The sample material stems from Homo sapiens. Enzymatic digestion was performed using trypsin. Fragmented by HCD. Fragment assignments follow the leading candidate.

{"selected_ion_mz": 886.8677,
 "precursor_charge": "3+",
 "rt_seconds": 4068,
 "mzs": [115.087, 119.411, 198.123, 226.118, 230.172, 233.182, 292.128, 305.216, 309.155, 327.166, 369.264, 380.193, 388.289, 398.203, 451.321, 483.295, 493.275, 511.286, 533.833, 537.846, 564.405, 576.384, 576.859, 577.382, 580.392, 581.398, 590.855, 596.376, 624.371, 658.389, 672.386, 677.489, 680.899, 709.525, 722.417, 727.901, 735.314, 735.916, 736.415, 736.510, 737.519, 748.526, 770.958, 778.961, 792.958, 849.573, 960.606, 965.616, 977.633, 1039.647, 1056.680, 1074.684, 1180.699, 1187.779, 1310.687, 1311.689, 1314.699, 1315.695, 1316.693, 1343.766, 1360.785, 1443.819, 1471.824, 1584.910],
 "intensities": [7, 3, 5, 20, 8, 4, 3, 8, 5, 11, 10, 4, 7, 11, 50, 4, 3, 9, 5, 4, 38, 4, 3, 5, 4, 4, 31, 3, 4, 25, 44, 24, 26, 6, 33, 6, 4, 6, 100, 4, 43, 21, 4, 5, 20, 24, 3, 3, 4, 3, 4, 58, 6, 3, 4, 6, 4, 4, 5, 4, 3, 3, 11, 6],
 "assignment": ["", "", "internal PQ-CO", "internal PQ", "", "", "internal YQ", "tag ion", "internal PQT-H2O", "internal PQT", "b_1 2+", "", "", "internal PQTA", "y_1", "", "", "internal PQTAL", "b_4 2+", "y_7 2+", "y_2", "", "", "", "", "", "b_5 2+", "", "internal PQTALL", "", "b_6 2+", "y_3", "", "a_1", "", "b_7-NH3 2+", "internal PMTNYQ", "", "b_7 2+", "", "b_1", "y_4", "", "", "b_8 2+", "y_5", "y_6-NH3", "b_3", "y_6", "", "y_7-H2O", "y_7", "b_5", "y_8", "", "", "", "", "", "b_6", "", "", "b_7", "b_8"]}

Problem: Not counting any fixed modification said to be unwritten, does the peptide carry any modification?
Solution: Yes; a TMTpro tag on the N-terminus, a TMTpro tag on K1 and a TMTpro tag on K15.

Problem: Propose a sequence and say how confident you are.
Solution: [TMTpro]-K[TMTpro]PMTNYQIPQTALLK[TMTpro] (firm)

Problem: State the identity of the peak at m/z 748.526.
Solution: The annotation at m/z 748.526 is y_4, which stands for the last 4 residues (ALLK), charge 1+.

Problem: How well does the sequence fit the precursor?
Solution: The calculated m/z equals 886.8659; accordingly, the error equals +2.0 ppm.